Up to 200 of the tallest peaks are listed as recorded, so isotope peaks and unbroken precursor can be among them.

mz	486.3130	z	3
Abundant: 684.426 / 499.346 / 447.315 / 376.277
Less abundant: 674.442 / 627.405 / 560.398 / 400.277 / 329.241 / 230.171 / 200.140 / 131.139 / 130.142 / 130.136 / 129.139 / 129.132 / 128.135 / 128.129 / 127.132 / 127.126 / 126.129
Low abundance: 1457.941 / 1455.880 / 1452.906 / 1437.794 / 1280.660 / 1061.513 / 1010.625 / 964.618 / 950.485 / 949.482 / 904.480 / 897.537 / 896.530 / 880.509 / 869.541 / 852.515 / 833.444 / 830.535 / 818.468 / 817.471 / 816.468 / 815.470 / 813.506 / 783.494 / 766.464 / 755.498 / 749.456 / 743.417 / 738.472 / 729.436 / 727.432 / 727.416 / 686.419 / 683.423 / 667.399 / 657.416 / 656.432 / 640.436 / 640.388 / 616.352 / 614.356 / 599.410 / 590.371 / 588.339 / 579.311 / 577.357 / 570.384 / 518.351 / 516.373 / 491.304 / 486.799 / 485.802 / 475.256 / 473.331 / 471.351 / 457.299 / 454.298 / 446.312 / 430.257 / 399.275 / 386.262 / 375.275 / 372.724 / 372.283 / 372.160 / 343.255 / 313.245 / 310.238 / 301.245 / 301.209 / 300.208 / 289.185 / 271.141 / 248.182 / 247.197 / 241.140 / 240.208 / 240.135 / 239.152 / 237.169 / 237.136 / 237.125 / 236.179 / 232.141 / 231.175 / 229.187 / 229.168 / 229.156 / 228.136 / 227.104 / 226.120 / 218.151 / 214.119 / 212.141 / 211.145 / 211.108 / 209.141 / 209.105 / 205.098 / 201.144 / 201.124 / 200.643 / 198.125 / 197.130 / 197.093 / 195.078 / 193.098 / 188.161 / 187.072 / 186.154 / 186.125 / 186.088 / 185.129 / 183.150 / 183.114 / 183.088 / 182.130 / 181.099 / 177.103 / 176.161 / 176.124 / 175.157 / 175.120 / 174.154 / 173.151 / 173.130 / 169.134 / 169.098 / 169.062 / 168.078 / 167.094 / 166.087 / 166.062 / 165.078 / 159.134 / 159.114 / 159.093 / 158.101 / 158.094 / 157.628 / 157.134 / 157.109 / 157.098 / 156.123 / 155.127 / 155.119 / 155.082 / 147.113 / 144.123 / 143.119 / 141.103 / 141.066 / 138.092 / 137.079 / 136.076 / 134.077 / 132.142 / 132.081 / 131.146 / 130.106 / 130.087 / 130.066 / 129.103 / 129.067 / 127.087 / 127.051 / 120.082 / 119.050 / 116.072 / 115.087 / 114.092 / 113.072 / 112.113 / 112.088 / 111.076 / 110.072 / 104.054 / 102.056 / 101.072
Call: (tmt)-VAVQGVNIAK(tmt)
Certainty: secure, 99%
Elemental formula: C60[13C]8H119N15[15N]2O17; Calculated mass: 1455.9179 Da; Mass error: -0.5 ppm; Matched intensity: 78%; Backbone bonds with an ion: 9 of 9; Species: Cupriavidus necator; Measured neutral mass: 1455.917 Da
Fragment assignments: [(101.072, "imm. Q"), (126.129, "reporter"), (127.126, "reporter"), (127.132, "reporter"), (128.129, "reporter"), (128.135, "reporter"), (129.103, "int. GV-CO"), (129.132, "reporter"), (129.139, "reporter"), (130.136, "reporter"), (130.142, "reporter"), (131.139, "reporter"), (131.146, "reporter"), (132.142, "reporter isotope"), (157.098, "int. GV"), (157.134, "int. IA-CO"), (158.094, "int. QG-CO"), (185.129, "int. IA"), (186.088, "int. QG"), (186.125, "int. VN-CO"), (200.140, "int. VQ-CO"), (201.144, "int. VQ-CO isotope"), (214.119, "int. VN"), (228.136, "int. VQ"), (230.171, "cleaved tag"), (231.175, "cleaved tag isotope"), (271.141, "int. GVN"), (301.245, "a1"), (329.241, "b1"), (372.283, "a2"), (376.277, "y1"), (400.277, "b2"), (447.315, "y2"), (471.351, "a3"), (499.346, "b3"), (560.398, "y3"), (599.410, "a4"), (627.405, "b4"), (656.432, "y4-H2O"), (657.416, "y4-NH3"), (667.399, "b5-NH3"), (674.442, "y4"), (684.426, "b5"), (755.498, "a6"), (766.464, "b6-NH3"), (783.494, "b6"), (813.506, "y6-NH3"), (830.535, "y6"), (869.541, "a7"), (880.509, "b7-NH3"), (897.537, "b7"), (1010.625, "b8")]

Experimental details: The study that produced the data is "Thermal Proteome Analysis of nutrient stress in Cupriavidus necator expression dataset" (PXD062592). Sample from Cupriavidus necator H16. Experimental condition: strain: H16; material: cells. Digestion enzyme: trypsin. Instrument = Q Exactive. Multiply charged fragments may be listed at their singly charged m/z, since the data were charge-deconvoluted.